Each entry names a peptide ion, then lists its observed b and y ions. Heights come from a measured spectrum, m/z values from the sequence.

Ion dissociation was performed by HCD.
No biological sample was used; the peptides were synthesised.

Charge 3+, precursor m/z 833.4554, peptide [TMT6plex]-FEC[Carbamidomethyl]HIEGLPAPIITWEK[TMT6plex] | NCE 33
- 346.202 (10) "y3(2+)",
- 376.276 (430) "y1",
- 377.239 (40) "b1",
- 402.189 (959) "b4(2+)",
- 458.731 (250) "b5(2+)",
- 505.318 (430) "y2",
- 506.281 (160) "b2",
- 523.252 (320) "b6(2+)",
- 551.763 (999) "b7(2+)",
- 558.337 (30) "y7(2+)",
- 608.305 (220) "b8(2+)",
- 656.831 (50) "b9(2+)",
- 666.312 (519) "b3",
- 691.398 (430) "y3",
- 792.445 (589) "y4",
- 803.371 (569) "b4",
- 905.529 (310) "y5",
- 916.455 (130) "b5",
- 1018.613 (50) "y6",
- 1045.497 (110) "b6",
- 1102.519 (210) "b7",
- 1115.666 (240) "y7",
- 1186.703 (40) "y8",
- 1215.603 (140) "b8",
- 1283.756 (130) "y9",
- 1383.693 (30) "b10"

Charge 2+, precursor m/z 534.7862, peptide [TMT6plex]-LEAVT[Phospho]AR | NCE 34
- 175.119 (849) "y1",
- 246.156 (999) "y2",
- 343.254 (290) "b1",
- 472.297 (410) "b2",
- 543.334 (340) "b3",
- 642.402 (240) "b4"

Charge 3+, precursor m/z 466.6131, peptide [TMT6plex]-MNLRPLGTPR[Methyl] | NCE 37
- 189.135 (490) "y1",
- 286.187 (160) "y2",
- 327.700 (160) "y6(2+)",
- 361.211 (190) "b1",
- 372.723 (559) "b4(2+)",
- 387.235 (30) "y3",
- 405.751 (30) "y7(2+)",
- 444.257 (390) "y4",
- 462.293 (70) "y8(2+)",
- 475.254 (799) "b2",
- 477.791 (40) "b6(2+)",
- 506.302 (160) "b7(2+)",
- 519.314 (120) "y9(2+)",
- 556.826 (330) "b8(2+)",
- 557.341 (330) "y5",
- 588.338 (330) "b3",
- 654.393 (999) "y6"

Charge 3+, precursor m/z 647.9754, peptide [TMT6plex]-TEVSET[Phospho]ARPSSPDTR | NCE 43
- 175.119 (170) "y1",
- 276.167 (999) "y2",
- 331.218 (50) "b1",
- 460.260 (150) "b2",
- 488.246 (20) "y4",
- 493.754 (20) "y9(2+)",
- 559.329 (80) "b3",
- 575.278 (30) "y5",
- 646.361 (70) "b4",
- 662.310 (30) "y6",
- 759.363 (140) "y7",
- 775.404 (40) "b5"

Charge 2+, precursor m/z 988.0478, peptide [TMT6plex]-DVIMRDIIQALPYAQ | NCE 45
- 147.076 (651) "y1",
- 218.114 (418) "y2",
- 345.197 (906) "b1",
- 381.177 (58) "y3",
- 444.266 (999) "b2",
- 478.230 (93) "y4",
- 536.805 (256) "b7(2+)",
- 557.350 (813) "b3",
- 593.347 (279) "b8(2+)",
- 657.376 (906) "b9(2+)",
- 688.390 (360) "b4",
- 692.895 (209) "b10(2+)",
- 749.437 (35) "b11(2+)",
- 844.491 (81) "b5",
- 959.518 (267) "b6",
- 1072.602 (70) "b7",
- 1185.686 (105) "b8",
- 1313.745 (151) "b9",
- 1384.782 (35) "b10"

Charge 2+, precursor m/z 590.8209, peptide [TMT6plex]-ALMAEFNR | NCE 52
- 175.119 (679) "y1",
- 289.162 (100) "y2",
- 301.207 (999) "b1",
- 414.291 (999) "b2",
- 436.230 (150) "y3",
- 545.332 (669) "b3",
- 565.273 (20) "y4",
- 616.369 (260) "b4",
- 636.310 (30) "y5",
- 745.412 (70) "b5",
- 767.350 (20) "y6",
- 880.435 (20) "y7"